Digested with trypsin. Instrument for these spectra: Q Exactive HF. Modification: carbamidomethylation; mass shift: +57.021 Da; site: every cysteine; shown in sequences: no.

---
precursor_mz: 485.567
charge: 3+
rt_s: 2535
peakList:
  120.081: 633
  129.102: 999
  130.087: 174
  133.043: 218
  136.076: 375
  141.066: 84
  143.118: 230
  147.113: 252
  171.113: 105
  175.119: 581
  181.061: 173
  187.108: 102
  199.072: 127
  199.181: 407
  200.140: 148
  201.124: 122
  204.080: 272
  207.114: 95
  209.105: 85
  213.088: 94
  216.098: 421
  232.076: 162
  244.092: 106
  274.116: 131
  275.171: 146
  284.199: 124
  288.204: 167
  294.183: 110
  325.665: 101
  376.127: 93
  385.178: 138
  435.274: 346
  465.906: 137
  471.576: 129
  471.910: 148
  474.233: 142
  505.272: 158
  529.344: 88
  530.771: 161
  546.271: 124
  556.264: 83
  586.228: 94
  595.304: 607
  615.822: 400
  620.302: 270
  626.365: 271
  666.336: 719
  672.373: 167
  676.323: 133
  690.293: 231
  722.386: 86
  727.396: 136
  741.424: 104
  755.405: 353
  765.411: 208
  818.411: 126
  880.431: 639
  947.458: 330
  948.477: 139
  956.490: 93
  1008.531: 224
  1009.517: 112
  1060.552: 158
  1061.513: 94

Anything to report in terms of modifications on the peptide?
No, there is none to report.

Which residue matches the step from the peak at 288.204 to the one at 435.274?
The interval measures 147.070 and matches phenylalanine (F), residue mass 147.068.

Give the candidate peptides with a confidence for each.
SQCAKDVACFLR - high

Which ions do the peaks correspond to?
ion	m/z
imm. F	120.08
imm. C(cam)	133.04
y1	175.12
b2-NH3	199.07
b2	216.10
y2	288.20
b3	376.13
y3	435.27
y4	595.30
y10++	620.30
y5	666.34
b6	690.29
y6	765.41
y7	880.43
y8	1008.53

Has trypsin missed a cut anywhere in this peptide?
The number of missed sites is 1: after K5.

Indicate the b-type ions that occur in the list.
b2, b3 and b6.

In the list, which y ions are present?
y1, y2, y3, y4, y5, y6, y7, y8 and y10.